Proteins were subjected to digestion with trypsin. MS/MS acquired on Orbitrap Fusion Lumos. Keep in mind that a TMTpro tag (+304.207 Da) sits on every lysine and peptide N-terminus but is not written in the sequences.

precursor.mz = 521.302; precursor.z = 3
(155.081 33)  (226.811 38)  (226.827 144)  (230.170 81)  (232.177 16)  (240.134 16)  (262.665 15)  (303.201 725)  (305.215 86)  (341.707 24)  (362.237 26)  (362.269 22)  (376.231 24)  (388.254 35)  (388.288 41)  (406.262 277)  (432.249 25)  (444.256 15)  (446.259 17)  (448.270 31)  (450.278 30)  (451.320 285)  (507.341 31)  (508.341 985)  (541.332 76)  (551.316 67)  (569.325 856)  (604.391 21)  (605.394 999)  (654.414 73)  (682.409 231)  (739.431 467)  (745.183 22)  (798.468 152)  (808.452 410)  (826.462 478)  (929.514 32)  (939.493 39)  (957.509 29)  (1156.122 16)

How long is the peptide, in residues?
A total of 9 residues.

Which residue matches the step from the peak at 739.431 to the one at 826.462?
Subtraction gives 87.031, which matches the residue mass of serine (S) (87.032).

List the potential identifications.
TYIGSMPGK (0.99)

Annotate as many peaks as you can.
PG internal 155.08
y3^2 303.20
cleaved tag 305.22
b1 406.26
y1 451.32
y2 508.34
a2 541.33
b2-H2O 551.32
b2 569.33
y3 605.39
a3 654.41
b3 682.41
b4 739.43
a5 798.47
b5-H2O 808.45
b5 826.46
a6 929.51
b6-H2O 939.49
b6 957.51

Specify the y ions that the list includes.
y1, y2 and y3.

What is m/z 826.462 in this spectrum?
Identity of m/z 826.462: b5 - the first 5 residues (TYIGS), charge 1+.

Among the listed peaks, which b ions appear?
b1, b2, b3, b4, b5 and b6.

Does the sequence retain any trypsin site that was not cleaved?
No, none.